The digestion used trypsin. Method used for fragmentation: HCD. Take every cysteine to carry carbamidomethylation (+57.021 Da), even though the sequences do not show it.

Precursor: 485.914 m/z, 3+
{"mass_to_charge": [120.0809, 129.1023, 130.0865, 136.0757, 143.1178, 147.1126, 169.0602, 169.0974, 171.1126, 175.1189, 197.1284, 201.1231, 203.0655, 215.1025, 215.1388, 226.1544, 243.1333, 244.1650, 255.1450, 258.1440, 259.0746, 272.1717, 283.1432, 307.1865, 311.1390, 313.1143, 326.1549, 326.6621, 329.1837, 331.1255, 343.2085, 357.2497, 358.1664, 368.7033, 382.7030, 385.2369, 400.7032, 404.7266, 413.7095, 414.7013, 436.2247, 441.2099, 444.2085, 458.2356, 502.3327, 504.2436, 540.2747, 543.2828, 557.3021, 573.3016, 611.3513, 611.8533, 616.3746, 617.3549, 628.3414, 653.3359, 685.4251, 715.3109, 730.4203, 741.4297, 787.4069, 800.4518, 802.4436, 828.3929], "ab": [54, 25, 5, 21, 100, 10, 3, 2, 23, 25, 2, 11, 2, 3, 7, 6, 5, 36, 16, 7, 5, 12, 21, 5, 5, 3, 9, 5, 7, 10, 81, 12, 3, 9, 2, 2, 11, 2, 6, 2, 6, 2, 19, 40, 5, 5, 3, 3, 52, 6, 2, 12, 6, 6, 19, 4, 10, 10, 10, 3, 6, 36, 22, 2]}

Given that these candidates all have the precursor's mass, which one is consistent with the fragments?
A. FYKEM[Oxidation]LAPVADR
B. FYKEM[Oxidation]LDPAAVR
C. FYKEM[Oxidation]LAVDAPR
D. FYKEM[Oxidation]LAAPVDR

FYKEM[Oxidation]LAVDAPR (C). Series b and y, matched ions: 10 for A, 9 for B, 12 for C and 10 for D.

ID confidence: near certain
Fragment assignments: AV-CO internal = 143.1178; y3 = 343.2085; imm. F = 120.0809; y5 = 557.3021; y4 = 458.2356; y1 = 175.1189; AV internal = 171.1126; a2 = 283.1432; imm. Y = 136.0757; y6 = 628.3414; y2-NH3 = 255.1450; y2 = 272.1717; b5 = 715.3109; KE internal = 258.1440; y10(2+) = 573.3016; y8-NH3(2+) = 436.2247; b2 = 311.1390; y5-NH3 = 540.2747; y7 = 741.4297; VD internal = 215.1025; b6 = 828.3929; AP internal = 169.0974; b6(2+) = 414.7013; y4-NH3 = 441.2099